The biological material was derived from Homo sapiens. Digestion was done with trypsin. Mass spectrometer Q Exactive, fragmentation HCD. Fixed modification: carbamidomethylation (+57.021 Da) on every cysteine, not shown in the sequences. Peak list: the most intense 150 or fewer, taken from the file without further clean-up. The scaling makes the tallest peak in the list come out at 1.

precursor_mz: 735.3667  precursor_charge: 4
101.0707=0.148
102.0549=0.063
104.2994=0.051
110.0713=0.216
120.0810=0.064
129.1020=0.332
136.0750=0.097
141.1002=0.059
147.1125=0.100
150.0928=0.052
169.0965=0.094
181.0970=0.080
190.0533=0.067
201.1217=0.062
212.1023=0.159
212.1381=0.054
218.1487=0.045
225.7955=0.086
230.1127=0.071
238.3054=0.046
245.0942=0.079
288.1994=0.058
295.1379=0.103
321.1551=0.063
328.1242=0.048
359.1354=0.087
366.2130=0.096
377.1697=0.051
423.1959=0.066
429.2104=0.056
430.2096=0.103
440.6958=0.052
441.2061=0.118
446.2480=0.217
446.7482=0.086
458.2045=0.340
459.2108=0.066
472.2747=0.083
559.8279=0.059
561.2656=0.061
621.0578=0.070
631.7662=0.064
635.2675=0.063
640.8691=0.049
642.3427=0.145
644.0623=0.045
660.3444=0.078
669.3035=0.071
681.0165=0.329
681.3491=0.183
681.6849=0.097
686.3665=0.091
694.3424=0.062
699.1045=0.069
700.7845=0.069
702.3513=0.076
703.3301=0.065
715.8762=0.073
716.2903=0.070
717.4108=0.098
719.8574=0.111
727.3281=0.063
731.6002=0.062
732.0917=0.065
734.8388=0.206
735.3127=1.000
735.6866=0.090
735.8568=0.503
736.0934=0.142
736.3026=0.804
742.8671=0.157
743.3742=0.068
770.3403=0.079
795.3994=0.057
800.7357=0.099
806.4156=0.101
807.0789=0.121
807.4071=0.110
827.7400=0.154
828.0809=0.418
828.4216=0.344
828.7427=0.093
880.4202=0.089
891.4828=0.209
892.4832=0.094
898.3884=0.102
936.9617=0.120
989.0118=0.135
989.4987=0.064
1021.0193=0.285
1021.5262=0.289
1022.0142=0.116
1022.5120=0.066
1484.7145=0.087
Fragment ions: {"147.11": "y1 +K", "218.15": "y2 +A", "891.48": "y8", "446.25": "y8^2", "694.34": "y12^2", "1484.71": "y13 +P", "742.87": "y13^2", "880.42": "y15^2 +M(ox)K", "936.96": "y16^2 +I", "1021.02": "y18^2 +PA", "681.02": "y18^3", "795.40": "y21^3 +NTQ", "827.74": "y22^3 +P", "245.09": "b2 +M(ox)P", "359.14": "b3 +N", "458.20": "b4 +V", "669.30": "b6 +PN", "770.34": "b7 +T", "129.10": "y1-H2O", "201.12": "y2-NH3", "181.10": "b2-CH4SO", "295.14": "b3-CH4SO", "430.21": "a4", "441.21": "internal PNTQ", "561.27": "internal PAYTQ", "101.07": "imm(Q)", "102.05": "imm(E)", "110.07": "imm(H)", "136.08": "imm(Y)", "446.75": "y8^2 iso1", "459.21": "b4 iso1", "681.35": "y18^3 iso1", "681.68": "y18^3 iso2", "743.37": "y13^2 iso1", "828.08": "y22^3 iso1", "828.42": "y22^3 iso2", "892.48": "y8 iso1", "1021.53": "y18^2 iso1"}
Peptide: M(ox)PNVPNTQPAIM(ox)KPTEEHPAYTQIAK (prob. 0.99)
Mods: oxidation on M1 and oxidation on M12
Share of listed intensity explained: 46%
Backbone bonds with an ion: 14 of 25
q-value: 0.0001
Protein: Secretory carrier-associated membrane protein 1 (SCAMP1, O15126)
Residues: 53-78
Order not shown by the fragments: M1-P2, P9-A10, M12-K13, T15-H18, P19-I24